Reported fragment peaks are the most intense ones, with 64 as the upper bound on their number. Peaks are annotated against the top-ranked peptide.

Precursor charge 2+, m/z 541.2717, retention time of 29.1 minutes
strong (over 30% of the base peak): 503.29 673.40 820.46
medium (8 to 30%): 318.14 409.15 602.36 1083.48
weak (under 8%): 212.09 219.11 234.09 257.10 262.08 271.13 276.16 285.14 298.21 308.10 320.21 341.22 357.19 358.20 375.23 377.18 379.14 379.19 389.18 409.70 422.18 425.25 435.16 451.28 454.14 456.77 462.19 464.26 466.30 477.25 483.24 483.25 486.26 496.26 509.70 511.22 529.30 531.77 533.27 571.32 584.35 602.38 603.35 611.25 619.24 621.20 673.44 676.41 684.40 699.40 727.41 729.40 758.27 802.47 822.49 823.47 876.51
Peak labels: y7+ = 820.46 | y6+ = 673.40 | y4+ = 503.29 | y5+ = 602.36 | b3+ = 409.15 | y3-NH3+ = 358.20 | y3+ = 375.23 | b2+ = 262.08 | C(cam)F internal = 308.10 | a2+ = 234.09 | VQL internal = 341.22 | C(cam)FA internal = 379.14 | y5-H2O+ = 584.35
First choice: TC(cam)FAVQLSR
How sure: 0.99
Modified residues: carbamidomethylation on C2
Formula: C46H76N14O14S
Calculated mass: 1080.5386 Da
Bonds covered: 5 of 8
Source protein: Adenylosuccinate lyase (CCNA_02572, A0A0H3CCG5)
Position in protein: 103-111
Taxon: Caulobacter vibrioides
Neutral mass: 1080.529 Da
Termini: one end was not made by the enzyme

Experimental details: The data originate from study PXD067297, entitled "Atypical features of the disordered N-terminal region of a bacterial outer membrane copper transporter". Sample source (organism): Caulobacter vibrioides NA1000. Conditions of this sample: strain: NA1000; medium: PYE. Protein digestion was performed with trypsin. MS instrument: timsTOF Pro.